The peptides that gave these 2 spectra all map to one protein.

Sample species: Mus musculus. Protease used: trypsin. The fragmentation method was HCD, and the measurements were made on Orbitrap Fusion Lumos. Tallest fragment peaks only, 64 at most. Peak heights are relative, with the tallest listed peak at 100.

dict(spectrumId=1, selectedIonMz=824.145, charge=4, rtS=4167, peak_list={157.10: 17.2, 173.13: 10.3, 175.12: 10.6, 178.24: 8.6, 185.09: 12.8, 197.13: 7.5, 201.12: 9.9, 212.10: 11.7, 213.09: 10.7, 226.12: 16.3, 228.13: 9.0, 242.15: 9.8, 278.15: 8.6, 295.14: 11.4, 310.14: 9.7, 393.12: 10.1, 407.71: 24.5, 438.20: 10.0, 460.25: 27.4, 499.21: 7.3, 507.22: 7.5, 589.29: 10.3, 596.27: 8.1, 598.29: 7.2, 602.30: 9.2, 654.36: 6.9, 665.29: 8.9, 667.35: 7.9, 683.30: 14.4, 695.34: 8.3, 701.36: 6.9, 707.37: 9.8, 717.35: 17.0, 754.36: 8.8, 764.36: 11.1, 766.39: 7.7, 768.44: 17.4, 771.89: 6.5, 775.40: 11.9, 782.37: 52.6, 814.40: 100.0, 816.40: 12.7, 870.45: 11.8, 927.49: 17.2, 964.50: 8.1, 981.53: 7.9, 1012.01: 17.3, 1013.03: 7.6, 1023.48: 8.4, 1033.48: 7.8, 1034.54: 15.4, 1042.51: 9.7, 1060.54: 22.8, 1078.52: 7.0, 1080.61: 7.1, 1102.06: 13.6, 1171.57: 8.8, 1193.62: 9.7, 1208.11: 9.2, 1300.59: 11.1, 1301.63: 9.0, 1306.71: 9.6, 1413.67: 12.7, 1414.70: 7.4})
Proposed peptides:
1) SPPDQSAVPNT(ph)PPSTPVKLEEDLPQEPTSR, very high
Peaks accounted for: y(7) at 814.40; b(8) at 782.37; y(4) at 460.25; y(7)++ at 407.71; y(19)++ at 1060.54; y(18)++ at 1012.01; a(2) at 157.10; y(8) at 927.49; y(6) at 717.35; int. PQ at 226.12; b(7) at 683.30; y(20)-H3PO4++ at 1102.06; b(2) at 185.09; y(12) at 1413.67; int. PN at 212.10; b(8)-H2O at 764.36; y(11) at 1300.59; int. PD at 213.09; y(1) at 175.12; y(5) at 589.29; int. PPDQ at 438.20; y(19)+++ at 707.37; int. PPD at 310.14; y(9) at 1042.51; b(7)-H2O at 665.29; y(10) at 1171.57; int. PPDQSA at 596.27; b(20)-H3PO4++ at 1013.03; b(5)-H2O at 507.22; int. VP at 197.13; int. PDQSA at 499.21

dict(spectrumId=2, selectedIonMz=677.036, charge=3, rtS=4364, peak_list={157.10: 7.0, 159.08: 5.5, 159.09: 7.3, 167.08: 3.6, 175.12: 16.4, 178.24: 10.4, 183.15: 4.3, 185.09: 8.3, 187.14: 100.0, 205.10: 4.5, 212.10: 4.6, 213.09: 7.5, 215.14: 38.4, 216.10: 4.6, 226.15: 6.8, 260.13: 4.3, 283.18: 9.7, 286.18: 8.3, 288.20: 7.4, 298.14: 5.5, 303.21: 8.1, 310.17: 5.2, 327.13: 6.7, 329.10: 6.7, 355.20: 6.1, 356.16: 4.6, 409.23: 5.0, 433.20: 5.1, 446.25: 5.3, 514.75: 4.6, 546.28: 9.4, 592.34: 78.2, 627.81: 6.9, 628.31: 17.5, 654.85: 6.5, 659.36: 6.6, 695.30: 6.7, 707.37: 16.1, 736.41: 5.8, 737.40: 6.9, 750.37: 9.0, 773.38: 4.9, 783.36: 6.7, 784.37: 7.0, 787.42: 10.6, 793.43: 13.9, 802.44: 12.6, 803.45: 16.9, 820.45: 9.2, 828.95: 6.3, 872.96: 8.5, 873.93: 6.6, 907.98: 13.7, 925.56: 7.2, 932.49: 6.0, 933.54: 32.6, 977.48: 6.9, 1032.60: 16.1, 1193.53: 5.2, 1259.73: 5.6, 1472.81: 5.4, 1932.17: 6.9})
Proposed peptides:
1) TLASAGGPDNLVLLDPGKYK, very high
Peaks accounted for: a(2) at 187.14; y(5) at 592.34; b(2) at 215.14; y(8) at 933.54; y(6) at 707.37; y(9) at 1032.60; y(15)++ at 793.43; y(18)++ at 907.98; y(7)-H2O at 802.44; int. PGK at 283.18; y(7) at 820.45; int. PD-CO at 185.09; b(3) at 286.18; int. PD at 213.09; int. PDN at 327.13; y(16)++ at 828.95; b(4)-H2O at 355.20; y(13)++ at 736.41; y(11) at 1259.73; int. AS at 159.08; y(2) at 310.17; int. GGP at 212.10; int. SAG at 216.10

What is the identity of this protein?
Alpha-adducin (Add1, Q9QYC0).

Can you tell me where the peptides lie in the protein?
TLASAGGPDNLVLLDPGKYK (331-350), SPPDQSAVPNTPPSTPVKLEEDLPQEPTSR (600-629).

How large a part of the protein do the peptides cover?
7% (50 of 735 residues).